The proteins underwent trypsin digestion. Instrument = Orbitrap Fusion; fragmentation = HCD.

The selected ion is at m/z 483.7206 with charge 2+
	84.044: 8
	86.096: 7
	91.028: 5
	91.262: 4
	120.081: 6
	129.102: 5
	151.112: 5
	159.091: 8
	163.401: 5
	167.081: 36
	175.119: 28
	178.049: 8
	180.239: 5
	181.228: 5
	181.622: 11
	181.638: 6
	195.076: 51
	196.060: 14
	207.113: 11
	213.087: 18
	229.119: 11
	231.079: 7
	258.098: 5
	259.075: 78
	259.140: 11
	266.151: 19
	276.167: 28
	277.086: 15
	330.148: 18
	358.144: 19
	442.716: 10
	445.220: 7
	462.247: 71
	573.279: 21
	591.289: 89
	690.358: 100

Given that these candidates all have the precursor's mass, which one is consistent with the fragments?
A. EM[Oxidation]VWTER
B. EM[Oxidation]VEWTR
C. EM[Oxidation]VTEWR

B. Matched b and y ions per candidate: 4 for A, 6 for B and 4 for C.

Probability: 0.99
Ions assigned: 84.044 (immonium E-H2O); 159.091 (immonium W); 175.119 (y1+); 213.087 (b2-CH4SO+); 229.119 (VE internal); 259.075 (b2-H2O+); 259.140 (y2-NH3+); 276.167 (y2+); 277.086 (b2+); 358.144 (b3-H2O+); 445.220 (y3-NH3+); 462.247 (y3+); 573.279 (y4-H2O+); 591.289 (y4+); 690.358 (y5+)